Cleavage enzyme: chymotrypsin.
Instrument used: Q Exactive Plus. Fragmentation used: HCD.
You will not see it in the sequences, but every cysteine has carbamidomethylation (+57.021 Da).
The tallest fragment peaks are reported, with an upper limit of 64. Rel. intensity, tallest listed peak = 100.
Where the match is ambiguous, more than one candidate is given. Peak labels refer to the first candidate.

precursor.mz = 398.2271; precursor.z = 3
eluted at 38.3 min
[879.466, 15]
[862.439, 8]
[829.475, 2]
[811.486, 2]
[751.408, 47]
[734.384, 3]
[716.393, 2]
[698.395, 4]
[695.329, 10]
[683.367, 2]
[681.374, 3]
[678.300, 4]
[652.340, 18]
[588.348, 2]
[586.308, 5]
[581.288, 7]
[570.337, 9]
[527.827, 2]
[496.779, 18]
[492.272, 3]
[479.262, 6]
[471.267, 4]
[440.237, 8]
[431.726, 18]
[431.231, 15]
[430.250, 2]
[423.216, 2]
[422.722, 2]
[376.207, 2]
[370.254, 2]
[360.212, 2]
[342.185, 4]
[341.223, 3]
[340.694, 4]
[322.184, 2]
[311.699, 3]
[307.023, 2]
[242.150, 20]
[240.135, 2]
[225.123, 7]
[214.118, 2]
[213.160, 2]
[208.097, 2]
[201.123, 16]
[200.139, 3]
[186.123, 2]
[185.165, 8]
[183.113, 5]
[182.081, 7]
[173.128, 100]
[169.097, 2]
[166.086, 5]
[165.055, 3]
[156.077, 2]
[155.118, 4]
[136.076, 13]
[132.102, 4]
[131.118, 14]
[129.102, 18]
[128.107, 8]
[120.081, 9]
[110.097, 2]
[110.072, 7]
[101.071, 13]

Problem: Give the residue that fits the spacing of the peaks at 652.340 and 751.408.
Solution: Observed 99.068, residue mass 99.068, matched to valine (V).

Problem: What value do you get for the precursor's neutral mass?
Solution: Result 1191.659 Da; calc: (m/z − 1.00728) × 3.

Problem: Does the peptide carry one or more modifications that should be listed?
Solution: None.

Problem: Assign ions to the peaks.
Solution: 182.081 (y1 +Y) | 652.340 (y5) | 751.408 (y6 +V) | 376.207 (y6(2+)) | 879.466 (y7 +Q) | 440.237 (y7(2+)) | 496.779 (y8(2+) +I) | 201.123 (b2 +TV) | 734.384 (y6-NH3) | 862.439 (y7-NH3) | 431.231 (y7-H2O(2+)) | 431.726 (y7-NH3(2+)) | 183.113 (b2-H2O) | 173.128 (a2) | 185.165 (internal VI-CO) | 213.160 (internal VI) | 242.150 (internal IQ) | 471.267 (internal GREK) | 101.071 (Q immonium) | 136.076 (Y immonium)

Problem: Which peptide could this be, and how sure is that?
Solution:
  TVIQVGREKY, 99%

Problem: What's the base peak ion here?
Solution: At m/z 173.128 the ion is a2, which denotes the first 2 residues (TV), charge 1+, minus CO.